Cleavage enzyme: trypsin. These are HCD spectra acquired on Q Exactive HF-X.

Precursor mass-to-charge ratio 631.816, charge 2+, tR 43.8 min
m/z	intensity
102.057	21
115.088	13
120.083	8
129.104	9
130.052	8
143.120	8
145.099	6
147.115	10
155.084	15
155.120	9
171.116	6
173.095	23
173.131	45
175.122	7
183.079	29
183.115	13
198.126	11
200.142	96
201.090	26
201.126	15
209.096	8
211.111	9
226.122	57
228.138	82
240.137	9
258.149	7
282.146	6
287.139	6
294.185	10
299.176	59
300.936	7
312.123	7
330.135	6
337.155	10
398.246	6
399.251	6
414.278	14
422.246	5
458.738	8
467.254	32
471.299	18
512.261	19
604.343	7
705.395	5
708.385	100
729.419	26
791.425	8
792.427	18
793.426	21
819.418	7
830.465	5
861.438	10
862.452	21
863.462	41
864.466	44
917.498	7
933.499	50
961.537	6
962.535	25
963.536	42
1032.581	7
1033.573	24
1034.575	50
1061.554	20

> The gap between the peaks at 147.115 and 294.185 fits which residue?
That is a gap of 147.070, so it matches phenylalanine (F) (residue mass 147.068).

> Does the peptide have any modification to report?
No, nothing to report.

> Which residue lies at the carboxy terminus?
Lysine [K].

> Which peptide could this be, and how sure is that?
{"EAEPQPVSMFK": "firm"}

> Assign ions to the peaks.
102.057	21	a1
115.088	13	unknown
120.083	8	immonium F
129.104	9	y1-H2O
130.052	8	unknown
143.120	8	unknown
145.099	6	unknown
147.115	10	y1
155.084	15	unknown
155.120	9	unknown
171.116	6	unknown
173.095	23	a2
173.131	45	unknown
175.122	7	unknown
183.079	29	b2-H2O
183.115	13	unknown
198.126	11	unknown
200.142	96	unknown
201.090	26	b2
201.126	15	unknown
209.096	8	unknown
211.111	9	unknown
226.122	57	unknown
228.138	82	unknown
240.137	9	unknown
258.149	7	unknown
282.146	6	unknown
287.139	6	unknown
294.185	10	y2
299.176	59	unknown
300.936	7	unknown
312.123	7	b3-H2O
330.135	6	b3
337.155	10	unknown
398.246	6	unknown
399.251	6	unknown
414.278	14	unknown
422.246	5	int PQPV
458.738	8	y8-NH3 2+
467.254	32	y8 2+
471.299	18	unknown
512.261	19	y4
604.343	7	unknown
705.395	5	unknown
708.385	100	y6
729.419	26	unknown
791.425	8	unknown
792.427	18	unknown
793.426	21	unknown
819.418	7	y7-NH3
830.465	5	unknown
861.438	10	unknown
862.452	21	unknown
863.462	41	unknown
864.466	44	unknown
917.498	7	unknown
933.499	50	y8
961.537	6	unknown
962.535	25	unknown
963.536	42	unknown
1032.581	7	unknown
1033.573	24	unknown
1034.575	50	unknown
1061.554	20	unknown
Probable second peptide in the scan: SLGSSTPINMVR, 2+, precursor 631.34. Ions: 175.122 y1, 201.126 b2, 258.149 b3, 729.419 y6, 830.465 y7, 917.498 y8, 1061.554 y10